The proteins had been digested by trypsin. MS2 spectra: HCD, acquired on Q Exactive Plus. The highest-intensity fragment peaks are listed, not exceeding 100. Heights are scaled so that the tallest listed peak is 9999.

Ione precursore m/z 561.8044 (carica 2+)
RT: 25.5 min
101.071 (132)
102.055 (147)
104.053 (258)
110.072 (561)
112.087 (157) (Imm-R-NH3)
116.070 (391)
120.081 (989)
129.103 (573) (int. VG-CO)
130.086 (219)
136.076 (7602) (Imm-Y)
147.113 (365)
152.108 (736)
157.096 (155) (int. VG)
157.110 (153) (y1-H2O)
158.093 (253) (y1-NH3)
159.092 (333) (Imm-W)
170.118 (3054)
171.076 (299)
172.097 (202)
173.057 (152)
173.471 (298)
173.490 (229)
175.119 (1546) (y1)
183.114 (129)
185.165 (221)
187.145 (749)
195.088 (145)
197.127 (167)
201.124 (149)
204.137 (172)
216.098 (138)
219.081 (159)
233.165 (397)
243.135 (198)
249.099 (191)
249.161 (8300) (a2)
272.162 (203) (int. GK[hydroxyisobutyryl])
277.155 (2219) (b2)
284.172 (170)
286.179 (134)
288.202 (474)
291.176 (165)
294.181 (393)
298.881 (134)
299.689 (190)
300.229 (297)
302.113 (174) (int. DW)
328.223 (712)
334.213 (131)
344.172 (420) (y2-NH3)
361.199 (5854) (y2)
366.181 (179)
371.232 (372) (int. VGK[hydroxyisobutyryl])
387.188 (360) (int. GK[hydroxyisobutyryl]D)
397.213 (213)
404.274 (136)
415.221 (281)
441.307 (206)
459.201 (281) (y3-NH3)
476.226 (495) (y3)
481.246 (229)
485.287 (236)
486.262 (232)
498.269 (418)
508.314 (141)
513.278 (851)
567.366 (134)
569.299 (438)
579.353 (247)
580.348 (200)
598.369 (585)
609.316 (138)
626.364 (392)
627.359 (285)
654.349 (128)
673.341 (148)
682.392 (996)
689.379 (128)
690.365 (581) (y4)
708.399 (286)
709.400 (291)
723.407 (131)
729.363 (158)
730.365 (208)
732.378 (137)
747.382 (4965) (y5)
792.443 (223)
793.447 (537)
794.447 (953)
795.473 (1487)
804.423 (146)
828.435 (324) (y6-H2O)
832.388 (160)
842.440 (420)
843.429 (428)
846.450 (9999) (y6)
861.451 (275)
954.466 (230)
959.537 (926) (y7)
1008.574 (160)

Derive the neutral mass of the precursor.
1121.594 Da. Working: subtract the proton mass 1.00728 from the m/z, then multiply by 2.

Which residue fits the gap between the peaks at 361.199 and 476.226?
The residue matching the gap of 115.027 is aspartate (D), residue mass 115.027.

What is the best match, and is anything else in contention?
YIVGK[hydroxyisobutyryl]DWR
Conf.: fairly confident, 90%

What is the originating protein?
5'-nucleotidase domain-containing protein 3 (Nt5dc3, Q3UHB1), residues 310 to 317 (not unique: other genes encoding it, 1).

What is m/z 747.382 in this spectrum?
The ion observed at m/z 747.382 is y5. It represents the last 5 residues (GKDWR), charge 1+.